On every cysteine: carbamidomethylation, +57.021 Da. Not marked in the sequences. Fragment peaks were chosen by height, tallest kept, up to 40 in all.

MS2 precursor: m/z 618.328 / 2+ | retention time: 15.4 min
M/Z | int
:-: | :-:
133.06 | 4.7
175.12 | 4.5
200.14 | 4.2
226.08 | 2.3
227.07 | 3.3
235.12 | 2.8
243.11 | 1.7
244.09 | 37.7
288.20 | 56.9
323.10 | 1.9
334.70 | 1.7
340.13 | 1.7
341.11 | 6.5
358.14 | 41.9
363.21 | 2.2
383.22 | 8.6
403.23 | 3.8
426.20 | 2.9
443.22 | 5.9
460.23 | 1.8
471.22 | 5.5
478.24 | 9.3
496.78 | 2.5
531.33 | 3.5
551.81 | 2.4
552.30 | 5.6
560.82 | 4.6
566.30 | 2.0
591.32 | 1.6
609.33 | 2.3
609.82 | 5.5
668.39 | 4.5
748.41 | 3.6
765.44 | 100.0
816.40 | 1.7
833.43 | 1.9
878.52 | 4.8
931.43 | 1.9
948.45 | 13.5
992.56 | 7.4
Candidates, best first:
  DQNIPHKDLR - near certain
Elemental formula: C52H86N18O17; Calculated mass: 1234.6418 Da; Matched intensity: 95%; Bond coverage: 9 of 9; Measured neutral mass: 1234.641 Da; Residues the ladder does not order: none
Fragment matches: 175.12 -> y1, 226.08 -> b2-H2O, 227.07 -> b2-NH3, 235.12 -> internal PH, 243.11 -> internal QN, 244.09 -> b2, 288.20 -> y2, 334.70 -> y5(2+), 340.13 -> b3-H2O, 341.11 -> b3-NH3, 358.14 -> b3, 363.21 -> internal PHK, 383.22 -> y6(2+), 403.23 -> y3, 443.22 -> a4, 471.22 -> b4, 478.24 -> internal PHKD, 496.78 -> y8(2+), 531.33 -> y4, 551.81 -> y9-H2O(2+), 552.30 -> y9-NH3(2+), 560.82 -> y9(2+), 591.32 -> internal PHKDL, 609.33 -> parent-H2O(2+), 609.82 -> parent-NH3(2+), 668.39 -> y5, 748.41 -> y6-NH3, 765.44 -> y6, 816.40 -> b7-NH3, 833.43 -> b7, 878.52 -> y7, 931.43 -> b8-NH3, 948.45 -> b8, 992.56 -> y8

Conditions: Experimental condition: run type: standard. Fragmentation by HCD. These are synthetic peptides, not a digest.